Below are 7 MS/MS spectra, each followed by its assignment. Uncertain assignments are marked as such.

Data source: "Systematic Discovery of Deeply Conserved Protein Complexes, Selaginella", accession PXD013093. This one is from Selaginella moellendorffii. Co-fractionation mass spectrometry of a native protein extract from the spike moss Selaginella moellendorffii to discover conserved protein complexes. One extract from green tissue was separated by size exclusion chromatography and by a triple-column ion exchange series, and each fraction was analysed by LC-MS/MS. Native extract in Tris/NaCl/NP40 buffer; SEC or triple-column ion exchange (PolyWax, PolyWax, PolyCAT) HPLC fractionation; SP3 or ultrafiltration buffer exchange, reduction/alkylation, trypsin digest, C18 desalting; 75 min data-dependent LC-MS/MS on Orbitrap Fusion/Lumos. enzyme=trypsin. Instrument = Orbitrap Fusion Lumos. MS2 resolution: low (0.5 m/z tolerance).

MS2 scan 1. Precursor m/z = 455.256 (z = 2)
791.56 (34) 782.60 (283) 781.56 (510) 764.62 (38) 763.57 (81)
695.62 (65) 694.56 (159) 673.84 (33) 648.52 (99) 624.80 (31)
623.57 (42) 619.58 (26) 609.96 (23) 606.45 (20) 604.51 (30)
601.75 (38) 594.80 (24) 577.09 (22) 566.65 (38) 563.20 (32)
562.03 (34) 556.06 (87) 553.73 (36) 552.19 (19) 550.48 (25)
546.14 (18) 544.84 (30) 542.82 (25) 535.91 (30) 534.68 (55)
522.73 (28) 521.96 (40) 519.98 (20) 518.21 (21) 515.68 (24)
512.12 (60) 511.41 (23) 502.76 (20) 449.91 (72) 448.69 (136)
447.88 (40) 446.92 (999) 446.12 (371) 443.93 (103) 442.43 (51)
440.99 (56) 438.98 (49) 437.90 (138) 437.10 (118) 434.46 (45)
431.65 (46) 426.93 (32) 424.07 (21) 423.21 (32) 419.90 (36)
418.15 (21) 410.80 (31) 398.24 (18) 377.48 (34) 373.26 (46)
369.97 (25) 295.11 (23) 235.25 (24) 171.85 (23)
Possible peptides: {"KSAYALEK": "toss-up, 40%"}
Ion assignments:
791.56 (34)(unassigned) 782.60 (283)(y7+ 13C) 781.56 (510)(y7+) 764.62 (38)(unassigned) 763.57 (81)(b7+)
695.62 (65)(y6+ 13C) 694.56 (159)(y6+) 673.84 (33)(unassigned) 648.52 (99)(unassigned) 624.80 (31)(unassigned)
623.57 (42)(y5+) 619.58 (26)(unassigned) 609.96 (23)(unassigned) 606.45 (20)(unassigned) 604.51 (30)(unassigned)
601.75 (38)(unassigned) 594.80 (24)(unassigned) 577.09 (22)(unassigned) 566.65 (38)(unassigned) 563.20 (32)(unassigned)
562.03 (34)(unassigned) 556.06 (87)(unassigned) 553.73 (36)(unassigned) 552.19 (19)(unassigned) 550.48 (25)(unassigned)
546.14 (18)(unassigned) 544.84 (30)(unassigned) 542.82 (25)(unassigned) 535.91 (30)(unassigned) 534.68 (55)(unassigned)
522.73 (28)(unassigned) 521.96 (40)(unassigned) 519.98 (20)(unassigned) 518.21 (21)(unassigned) 515.68 (24)(unassigned)
512.12 (60)(unassigned) 511.41 (23)(unassigned) 502.76 (20)(unassigned) 449.91 (72)(unassigned) 448.69 (136)(unassigned)
447.88 (40)(unassigned) 446.92 (999)(unassigned) 446.12 (371)(precursor-H2O++) 443.93 (103)(unassigned) 442.43 (51)(y4-H2O+)
440.99 (56)(unassigned) 438.98 (49)(unassigned) 437.90 (138)(unassigned) 437.10 (118)(unassigned) 434.46 (45)(unassigned)
431.65 (46)(unassigned) 426.93 (32)(unassigned) 424.07 (21)(unassigned) 423.21 (32)(unassigned) 419.90 (36)(unassigned)
418.15 (21)(unassigned) 410.80 (31)(unassigned) 398.24 (18)(unassigned) 377.48 (34)(unassigned) 373.26 (46)(unassigned)
369.97 (25)(unassigned) 295.11 (23)(unassigned) 235.25 (24)(unassigned) 171.85 (23)(unassigned)

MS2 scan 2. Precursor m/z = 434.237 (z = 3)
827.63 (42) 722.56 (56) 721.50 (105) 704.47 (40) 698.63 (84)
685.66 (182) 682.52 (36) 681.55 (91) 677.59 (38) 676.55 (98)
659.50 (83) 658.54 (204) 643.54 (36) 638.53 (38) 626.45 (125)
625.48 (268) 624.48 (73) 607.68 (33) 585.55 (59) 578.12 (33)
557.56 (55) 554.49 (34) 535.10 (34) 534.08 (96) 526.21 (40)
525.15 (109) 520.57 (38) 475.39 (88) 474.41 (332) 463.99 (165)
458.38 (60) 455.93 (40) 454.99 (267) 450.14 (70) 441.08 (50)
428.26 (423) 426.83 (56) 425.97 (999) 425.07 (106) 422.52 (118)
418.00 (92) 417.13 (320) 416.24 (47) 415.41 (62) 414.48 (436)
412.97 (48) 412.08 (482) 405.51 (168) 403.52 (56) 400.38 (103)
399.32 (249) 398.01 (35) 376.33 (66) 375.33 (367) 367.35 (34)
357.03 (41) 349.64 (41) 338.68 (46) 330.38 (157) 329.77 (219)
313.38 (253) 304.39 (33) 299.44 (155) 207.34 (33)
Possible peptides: no confident match

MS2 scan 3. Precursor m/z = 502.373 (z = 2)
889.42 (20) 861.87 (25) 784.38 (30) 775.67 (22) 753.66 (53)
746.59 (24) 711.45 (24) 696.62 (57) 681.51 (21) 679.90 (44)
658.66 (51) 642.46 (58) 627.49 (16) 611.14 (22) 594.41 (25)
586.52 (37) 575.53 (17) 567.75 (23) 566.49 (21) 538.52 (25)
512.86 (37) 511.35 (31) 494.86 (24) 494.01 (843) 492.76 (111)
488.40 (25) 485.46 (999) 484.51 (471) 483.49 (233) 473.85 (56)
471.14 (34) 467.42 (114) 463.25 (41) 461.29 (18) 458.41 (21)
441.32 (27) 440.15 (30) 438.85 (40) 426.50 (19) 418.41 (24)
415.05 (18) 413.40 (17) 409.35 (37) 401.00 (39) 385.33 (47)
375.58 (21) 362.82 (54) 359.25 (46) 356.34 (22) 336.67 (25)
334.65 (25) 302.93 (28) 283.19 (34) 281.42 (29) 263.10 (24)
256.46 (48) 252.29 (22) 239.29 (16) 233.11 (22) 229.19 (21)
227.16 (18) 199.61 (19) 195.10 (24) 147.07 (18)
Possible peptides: unknown

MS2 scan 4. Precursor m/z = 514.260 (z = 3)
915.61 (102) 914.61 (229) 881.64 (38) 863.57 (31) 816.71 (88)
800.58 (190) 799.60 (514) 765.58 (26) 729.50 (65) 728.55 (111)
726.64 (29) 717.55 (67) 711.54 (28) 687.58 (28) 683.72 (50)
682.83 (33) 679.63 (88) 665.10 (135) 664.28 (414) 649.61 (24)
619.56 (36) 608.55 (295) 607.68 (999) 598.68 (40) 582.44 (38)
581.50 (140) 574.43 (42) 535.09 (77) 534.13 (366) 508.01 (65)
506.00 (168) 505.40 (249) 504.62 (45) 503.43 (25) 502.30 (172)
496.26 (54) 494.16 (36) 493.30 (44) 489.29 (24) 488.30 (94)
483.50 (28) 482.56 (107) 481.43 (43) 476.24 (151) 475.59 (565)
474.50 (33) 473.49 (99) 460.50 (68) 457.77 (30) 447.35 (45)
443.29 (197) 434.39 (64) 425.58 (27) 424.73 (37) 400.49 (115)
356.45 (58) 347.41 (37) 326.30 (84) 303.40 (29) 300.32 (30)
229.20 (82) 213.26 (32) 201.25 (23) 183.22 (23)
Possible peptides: no peptide assigned

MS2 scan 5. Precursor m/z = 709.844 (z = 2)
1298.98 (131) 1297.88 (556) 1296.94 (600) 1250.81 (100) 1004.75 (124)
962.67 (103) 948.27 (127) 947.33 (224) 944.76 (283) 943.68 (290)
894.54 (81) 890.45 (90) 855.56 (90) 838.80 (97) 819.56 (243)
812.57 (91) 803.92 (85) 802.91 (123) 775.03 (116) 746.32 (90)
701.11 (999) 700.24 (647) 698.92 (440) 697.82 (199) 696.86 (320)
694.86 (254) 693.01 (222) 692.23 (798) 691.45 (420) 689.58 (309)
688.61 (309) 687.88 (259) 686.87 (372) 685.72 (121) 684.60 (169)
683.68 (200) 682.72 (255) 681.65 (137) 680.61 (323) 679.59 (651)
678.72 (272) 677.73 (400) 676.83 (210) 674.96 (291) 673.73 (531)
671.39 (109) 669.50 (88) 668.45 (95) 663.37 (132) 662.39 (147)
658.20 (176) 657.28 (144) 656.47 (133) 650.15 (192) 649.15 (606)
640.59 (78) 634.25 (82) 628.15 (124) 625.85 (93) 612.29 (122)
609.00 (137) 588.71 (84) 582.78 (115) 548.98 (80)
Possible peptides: unidentified

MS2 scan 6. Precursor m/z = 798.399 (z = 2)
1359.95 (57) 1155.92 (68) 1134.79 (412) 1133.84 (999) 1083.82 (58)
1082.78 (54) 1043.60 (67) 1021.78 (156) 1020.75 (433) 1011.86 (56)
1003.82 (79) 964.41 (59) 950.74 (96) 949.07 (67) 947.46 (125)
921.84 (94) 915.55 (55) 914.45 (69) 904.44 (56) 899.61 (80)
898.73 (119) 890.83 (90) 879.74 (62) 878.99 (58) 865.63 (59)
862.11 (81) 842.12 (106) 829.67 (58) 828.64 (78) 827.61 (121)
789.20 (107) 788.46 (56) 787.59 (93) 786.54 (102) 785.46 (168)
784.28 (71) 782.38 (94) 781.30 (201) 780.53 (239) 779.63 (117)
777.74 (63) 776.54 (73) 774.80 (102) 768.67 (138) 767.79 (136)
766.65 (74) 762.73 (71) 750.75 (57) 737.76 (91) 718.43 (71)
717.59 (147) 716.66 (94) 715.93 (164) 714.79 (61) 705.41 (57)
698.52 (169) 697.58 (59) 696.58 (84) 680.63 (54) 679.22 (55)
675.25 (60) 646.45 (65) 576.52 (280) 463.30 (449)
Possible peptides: no peptide assigned

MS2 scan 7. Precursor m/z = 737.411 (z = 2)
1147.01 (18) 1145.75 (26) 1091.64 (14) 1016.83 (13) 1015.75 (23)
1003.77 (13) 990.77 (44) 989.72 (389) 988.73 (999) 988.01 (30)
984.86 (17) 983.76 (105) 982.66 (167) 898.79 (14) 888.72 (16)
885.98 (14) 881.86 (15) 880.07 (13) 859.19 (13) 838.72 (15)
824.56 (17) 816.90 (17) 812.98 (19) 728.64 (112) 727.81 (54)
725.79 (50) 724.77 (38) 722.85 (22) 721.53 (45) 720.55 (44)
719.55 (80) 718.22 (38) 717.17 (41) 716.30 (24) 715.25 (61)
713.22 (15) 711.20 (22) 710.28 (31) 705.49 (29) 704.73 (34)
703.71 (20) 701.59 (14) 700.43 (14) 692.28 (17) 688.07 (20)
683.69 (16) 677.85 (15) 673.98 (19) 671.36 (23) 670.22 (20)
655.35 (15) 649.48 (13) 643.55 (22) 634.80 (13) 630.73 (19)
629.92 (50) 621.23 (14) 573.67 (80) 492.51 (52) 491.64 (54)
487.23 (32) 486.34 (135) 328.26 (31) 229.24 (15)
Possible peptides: no peptide assigned